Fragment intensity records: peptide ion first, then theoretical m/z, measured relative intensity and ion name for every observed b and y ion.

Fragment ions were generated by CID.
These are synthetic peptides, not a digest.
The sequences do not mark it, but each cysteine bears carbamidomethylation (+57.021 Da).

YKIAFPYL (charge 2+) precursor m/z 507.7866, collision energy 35
238.647 20 b4++
292.166 140 b2
295.165 120 y2
360.708 90 b6++
392.218 999 y3
405.250 50 b3
426.255 70 y7++
442.239 220 b7++
476.287 589 b4
539.286 669 y4
610.324 30 y5
623.355 919 b5
720.408 100 b6
723.408 150 y6
851.503 20 y7
883.471 270 b7

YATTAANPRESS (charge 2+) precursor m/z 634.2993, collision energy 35
235.108 60 b2
322.124 10 y3
336.155 80 b3
345.164 30 y6++
416.201 30 y8++
437.203 40 b4
466.725 40 y9++
473.741 10 b9++
478.226 30 y4
508.240 420 b5
517.249 450 y10++
538.262 190 b10++
552.768 70 y11++
575.278 799 y5
579.277 190 b6
581.778 480 b11++
689.321 679 y6
693.320 210 b7
760.358 999 y7
831.396 320 y8
932.443 240 y9
946.474 60 b9
1033.491 200 y10
1075.517 50 b10

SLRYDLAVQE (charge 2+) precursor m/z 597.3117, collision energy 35
276.119 270 y2
357.224 30 b3
375.187 110 y3
410.222 20 b7++
446.225 130 y4
459.756 330 b8++
520.288 20 b4
523.785 430 b9++
553.796 40 y9++
559.309 30 y5
635.315 40 b5
674.336 10 y6
748.399 170 b6
819.436 370 b7
837.399 30 y7
918.504 999 b8
993.500 20 y8
1046.563 150 b9

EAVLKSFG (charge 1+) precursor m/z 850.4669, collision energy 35
300.155 230 b3
413.239 350 b4
438.235 290 y4
541.334 290 b5
551.319 450 y5
628.366 869 b6
650.387 130 y6
721.424 100 y7
775.435 999 b7

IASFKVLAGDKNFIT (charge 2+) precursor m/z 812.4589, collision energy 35
419.229 10 b4
547.324 50 b5
622.356 150 y5
646.392 210 b6
676.882 50 y12++
696.388 200 b13++
720.398 30 y13++
737.383 30 y6
752.930 999 b14++
755.917 10 y14++
759.476 290 b7
794.404 170 y7
830.513 270 b8
865.441 130 y8
887.535 40 b9
978.525 120 y9
1002.562 190 b10
1077.594 80 y10
1130.657 60 b11
1205.689 20 y11
1244.700 30 b12
1391.768 40 b13

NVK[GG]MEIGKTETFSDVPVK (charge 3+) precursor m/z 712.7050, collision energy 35
214.119 20 b2
246.181 10 y2
343.234 170 y3
358.673 30 b5++
415.215 10 b6++
442.302 280 y4
443.726 50 b7++
446.742 20 y8++
456.257 140 b3
507.774 20 b8++
511.264 20 y9++
557.329 110 y5
558.297 80 b9++
561.787 40 y10++
587.297 80 b4
622.819 220 b10++
625.835 130 y11++
644.361 200 y6
654.346 330 y12++
673.343 110 b11++
746.877 110 b12++
775.409 140 y14++
790.393 120 b13++
791.430 180 y7
829.424 130 b6
840.929 589 y15++
847.906 260 b14++
886.445 50 b7
892.477 310 y8
897.441 210 b15++
945.967 30 b16++
961.998 999 y16++
995.501 60 b17++
1011.532 20 y17++
1014.540 40 b8
1021.520 90 y9
1115.588 20 b9
1122.568 80 y10

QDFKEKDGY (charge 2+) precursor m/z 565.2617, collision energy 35
182.081 100 y1
239.103 150 y2
244.093 130 b2
354.130 100 y3
370.185 50 y6++
388.701 10 b6++
391.161 110 b3
443.719 999 y7++
446.214 150 b7++
474.725 340 b8++
482.225 310 y4
501.232 180 y8++
519.256 40 b4
611.267 400 y5
648.299 50 b5
739.362 180 y6
776.394 70 b6
886.430 509 y7
891.421 60 b7
948.442 50 b8
1001.457 30 y8

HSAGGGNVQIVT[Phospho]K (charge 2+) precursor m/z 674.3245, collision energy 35
225.098 619 b2
234.104 30 b6++
291.125 20 b7++
296.135 200 b3
328.127 230 y2
340.659 100 b8++
353.157 170 b4
404.688 60 b9++
410.178 40 b5
427.195 190 y3
441.228 40 y7++
461.230 120 b10++
467.200 50 b6
469.739 100 y8++
498.250 10 y9++
510.765 120 b11++
526.760 80 y10++
540.279 260 y4
562.279 10 y11++
581.243 390 b7
601.272 250 b12++
605.795 160 y12++
668.338 20 y5
680.311 80 b8
767.406 110 y6
808.370 440 b9
881.449 70 y7
921.454 569 b10
938.471 130 y8
995.492 90 y9
1020.522 769 b11
1052.514 500 y10
1123.551 999 y11
1201.536 50 b12
1210.583 300 y12

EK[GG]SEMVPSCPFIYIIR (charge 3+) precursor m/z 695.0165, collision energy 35
288.203 10 y2
401.287 30 y3
409.689 10 b6++
458.216 10 b7++
461.281 120 y7++
501.732 10 b8++
541.297 40 y8++
564.350 130 y4
581.747 80 b9++
584.813 20 y9++
588.262 10 b4
630.273 20 b10++
633.339 999 y10++
677.434 130 y5
682.873 160 y11++
703.808 10 b11++
719.303 20 b5
748.394 10 y12++
760.350 30 b12++
818.371 340 b6
824.503 30 y6
841.881 10 b13++
856.431 20 y14++
898.423 20 b14++
921.556 230 y7
954.965 10 b15++
1002.456 10 b8
1081.586 10 y8
1162.487 30 b9
1265.671 20 y10

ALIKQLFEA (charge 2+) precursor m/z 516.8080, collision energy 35
185.128 70 b2
219.098 70 y2
277.687 130 b5++
298.213 60 b3
366.166 230 y3
407.763 130 b7++
424.747 60 y7++
426.307 20 b4
472.284 999 b8++
479.250 10 y4
481.289 20 y8++
554.366 20 b5
607.309 30 y5
667.450 430 b6
735.404 110 y6
814.519 360 b7
848.488 180 y7
943.561 30 b8

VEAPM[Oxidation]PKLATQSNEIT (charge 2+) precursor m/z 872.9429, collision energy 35
300.155 10 b3
544.244 60 b5
563.267 20 y5
591.813 20 b11++
641.296 20 b6
674.842 30 y12++
691.326 60 y6
692.350 60 b13++
723.369 210 y13++
756.872 699 b14++
758.887 300 y14++
769.391 30 b7
792.373 60 y7
813.414 999 b15++
823.409 20 y15++
882.475 30 b8
953.512 90 b9
976.495 10 y9
1054.560 50 b10
1104.589 20 y10
1182.619 100 b11
1201.642 70 y11
1269.651 40 b12
1383.694 20 b13
1512.736 10 b14